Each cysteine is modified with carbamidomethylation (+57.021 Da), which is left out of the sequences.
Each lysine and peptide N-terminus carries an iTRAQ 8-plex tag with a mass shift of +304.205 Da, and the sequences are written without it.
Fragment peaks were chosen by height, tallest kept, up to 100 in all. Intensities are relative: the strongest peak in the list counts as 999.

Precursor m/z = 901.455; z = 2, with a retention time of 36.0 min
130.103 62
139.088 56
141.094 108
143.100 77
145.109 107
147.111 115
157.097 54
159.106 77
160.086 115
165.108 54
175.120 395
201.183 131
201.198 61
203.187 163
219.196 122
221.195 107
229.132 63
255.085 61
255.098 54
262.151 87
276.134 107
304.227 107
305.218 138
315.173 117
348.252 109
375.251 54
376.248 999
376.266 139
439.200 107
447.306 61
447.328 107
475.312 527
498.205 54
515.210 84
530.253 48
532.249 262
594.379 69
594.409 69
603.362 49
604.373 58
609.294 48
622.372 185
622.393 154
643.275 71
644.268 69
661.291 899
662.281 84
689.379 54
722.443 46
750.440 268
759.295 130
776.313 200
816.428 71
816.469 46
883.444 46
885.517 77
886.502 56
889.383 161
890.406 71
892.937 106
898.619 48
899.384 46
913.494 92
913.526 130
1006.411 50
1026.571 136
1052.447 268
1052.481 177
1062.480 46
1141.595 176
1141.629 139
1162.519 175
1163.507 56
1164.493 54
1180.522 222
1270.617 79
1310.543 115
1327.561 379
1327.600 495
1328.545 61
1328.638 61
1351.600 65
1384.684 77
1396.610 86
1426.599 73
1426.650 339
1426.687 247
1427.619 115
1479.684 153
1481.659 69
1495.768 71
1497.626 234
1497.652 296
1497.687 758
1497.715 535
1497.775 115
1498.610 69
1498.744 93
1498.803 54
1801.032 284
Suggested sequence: AVFQYIDENQDR (confidence 99%)
Modifications: only the fixed ones; Share of listed intensity explained: 44%; Cleavages seen: 10 of 11; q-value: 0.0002; Order not shown by the fragments: Q10-D11
What each peak is: 175.120 is y1 | 532.249 is y4 | 661.291 is y5 | 776.313 is y6 | 1052.481 is y8 | 1180.522 is y9 | 1327.600 is y10 | 1426.650 is y11 | 376.248 is b1 | 475.312 is b2 | 622.393 is b3 | 750.440 is b4 | 913.494 is b5 | 1141.629 is b7 | 1384.684 is b9 | 643.275 is y5-H2O | 644.268 is y5-NH3 | 759.295 is y6-NH3 | 1162.519 is y9-H2O | 1163.507 is y9-NH3 | 1310.543 is y10-NH3 | 604.373 is b3-H2O | 348.252 is a1 | 447.328 is a2 | 885.517 is a5 | 892.937 is p-NH3++ | 276.134 is internal-FQ | 439.200 is internal-FQY

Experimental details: The sample comes from Mus musculus. Proteins were cut into peptides with trypsin. Run on TripleTOF 5600.